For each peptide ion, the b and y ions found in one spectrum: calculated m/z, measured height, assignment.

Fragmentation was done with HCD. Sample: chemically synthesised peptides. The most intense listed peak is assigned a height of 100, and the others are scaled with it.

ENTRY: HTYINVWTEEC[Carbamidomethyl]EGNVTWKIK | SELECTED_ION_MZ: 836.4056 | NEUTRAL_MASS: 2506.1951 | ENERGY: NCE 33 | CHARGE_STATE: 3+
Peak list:
147.113; 27 y1,
239.114; 38 b2,
260.197; 23 y2,
364.690; 9 b6^2+,
388.292; 28 y3,
402.177; 20 b3,
515.261; 20 b4,
574.371; 23 y4,
617.816; 12 y10^2+,
629.304; 50 b5,
675.419; 35 y5,
728.373; 100 b6,
774.487; 15 y6,
797.383; 10 y13^2+,
890.422; 16 y14^2+,
914.452; 24 b7,
945.552; 44 y8,
996.978; 7 y16^2+,
1015.500; 14 b8,
1074.594; 29 y9,
1144.542; 10 b9,
1234.625; 36 y10,
1273.585; 11 b10,
1363.667; 15 y11,
1492.710; 11 y12,
1593.758; 18 y13

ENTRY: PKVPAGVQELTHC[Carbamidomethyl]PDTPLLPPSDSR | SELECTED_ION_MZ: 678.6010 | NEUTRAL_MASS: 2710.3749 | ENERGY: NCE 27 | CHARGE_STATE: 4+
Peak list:
175.119; 1 y1,
226.155; 7 b2,
262.151; 11 y2,
281.135; 5 y5^2+,
325.223; 10 b3,
329.661; 94 y6^2+,
386.203; 3 y7^2+,
453.756; 1 b9^2+,
464.210; 2 y4,
491.272; 3 y9^2+,
561.263; 23 y5,
577.623; 10 b16^3+,
609.973; 5 b17^3+,
629.351; 2 b12^2+,
647.668; 1 b18^3+,
658.315; 100 y6,
709.366; 1 b13^2+,
771.400; 8 y7,
796.380; 2 y14^2+,
796.393; 2 y22^3+,
815.406; 6 b15^2+,
829.416; 2 y23^3+,
865.930; 27 b16^2+,
884.484; 3 y8,
914.457; 4 b17^2+,
970.999; 46 b18^2+,
1027.541; 22 b19^2+

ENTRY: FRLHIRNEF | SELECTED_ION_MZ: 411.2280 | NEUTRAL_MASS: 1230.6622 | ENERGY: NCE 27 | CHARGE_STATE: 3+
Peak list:
152.592; 1 b2^2+,
166.086; 32 y1,
277.664; 24 b4^2+,
295.129; 1 y2,
304.177; 7 b2,
334.206; 2 b5^2+,
339.682; 2 y5^2+,
408.212; 6 y6^2+,
409.172; 1 y3,
412.256; 10 b6^2+,
417.261; 4 b3,
464.754; 2 y7^2+,
469.278; 30 b7^2+,
533.799; 100 b8^2+,
542.804; 25 y8^2+,
554.320; 36 b4,
565.273; 32 y4,
667.404; 2 b5,
678.357; 37 y5,
815.416; 1 y6

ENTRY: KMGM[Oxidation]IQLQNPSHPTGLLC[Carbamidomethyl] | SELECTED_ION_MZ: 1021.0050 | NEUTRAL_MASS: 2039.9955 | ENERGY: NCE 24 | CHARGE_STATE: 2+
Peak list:
179.048; 9 y1,
292.133; 8 y2,
660.339; 87 y6,
705.342; 10 b6,
818.426; 10 b7,
875.442; 56 b16^2+,
891.437; 12 y16^2+,
931.984; 100 b17^2+,
946.485; 20 b8,
956.958; 13 y17^2+,
981.482; 43 y9,
1060.528; 35 b9,
1095.525; 19 y10,
1381.672; 62 b12,
1464.726; 11 y13

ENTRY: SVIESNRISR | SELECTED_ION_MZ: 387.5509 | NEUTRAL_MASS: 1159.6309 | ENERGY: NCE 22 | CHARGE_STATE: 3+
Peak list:
175.119; 1 y1,
187.108; 10 b2,
300.192; 1 b3,
323.193; 1 y5^2+,
366.709; 7 y6^2+,
375.235; 1 y3,
431.230; 17 y7^2+,
450.251; 1 b8^2+,
487.773; 100 y8^2+,
537.307; 3 y9^2+

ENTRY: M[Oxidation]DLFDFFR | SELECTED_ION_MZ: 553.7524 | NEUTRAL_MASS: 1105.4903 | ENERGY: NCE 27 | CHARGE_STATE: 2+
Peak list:
175.119; 7 y1,
263.070; 44 b2,
322.187; 8 y2,
366.179; 1 y5^2+,
376.154; 53 b3,
422.721; 1 y6^2+,
469.256; 27 y3,
523.222; 3 b4,
584.283; 49 y4,
638.249; 3 b5,
731.351; 100 y5,
785.317; 1 b6,
844.435; 38 y6,
932.386; 1 b7,
959.462; 16 y7